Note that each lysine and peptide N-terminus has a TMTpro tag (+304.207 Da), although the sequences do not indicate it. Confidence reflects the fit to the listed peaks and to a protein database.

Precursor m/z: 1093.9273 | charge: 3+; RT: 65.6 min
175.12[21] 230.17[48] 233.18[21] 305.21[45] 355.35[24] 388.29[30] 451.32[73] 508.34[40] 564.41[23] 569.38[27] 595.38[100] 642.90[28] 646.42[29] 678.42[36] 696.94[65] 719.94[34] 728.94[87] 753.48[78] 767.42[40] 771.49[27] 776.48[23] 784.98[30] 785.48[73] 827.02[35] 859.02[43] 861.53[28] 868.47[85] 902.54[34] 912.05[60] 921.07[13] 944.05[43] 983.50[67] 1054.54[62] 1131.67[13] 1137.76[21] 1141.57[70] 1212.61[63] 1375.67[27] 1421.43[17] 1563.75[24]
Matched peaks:
y1	451.32
y2	508.34
y3	595.38
y5	767.42
y6	868.47
y7	983.50
y8	1054.54
y9	1141.57
y10	1212.61
y11	1375.67
y13	1563.75
b5	1137.76
b5++	569.38
b6++	642.90
b7++	678.42
b8++	728.94
b9++	785.48
b10++	859.02
b11++	902.54
b8-H2O++	719.94
b9-H2O++	776.48
b12-H2O++	944.05
intact tag	305.21
Plausible peptides:
#1 SSLKLM(ox)ATLFSTYASADTGDSGK 0.99
Mods: oxidation on M6 | Molecular formula: C125[13C]21H238N28[15N]6O47S | Calculated monoisotopic mass: 3278.7526 Da | Explained intensity: 67% | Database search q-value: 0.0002 | Source protein: Myosin-6 (Myh6, Q02566) | Location: 613-635 | Organism: Mus musculus | Neutral mass: 3278.760 Da | Order not shown by the fragments: S1-L5, G19-D20

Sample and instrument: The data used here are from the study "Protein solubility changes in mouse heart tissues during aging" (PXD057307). Sample origin: Mus musculus. Experimental condition: material: heart tissue; fraction: 31. Peptides were generated by digestion with trypsin. Mass spectrometer Q Exactive HF, fragmentation HCD.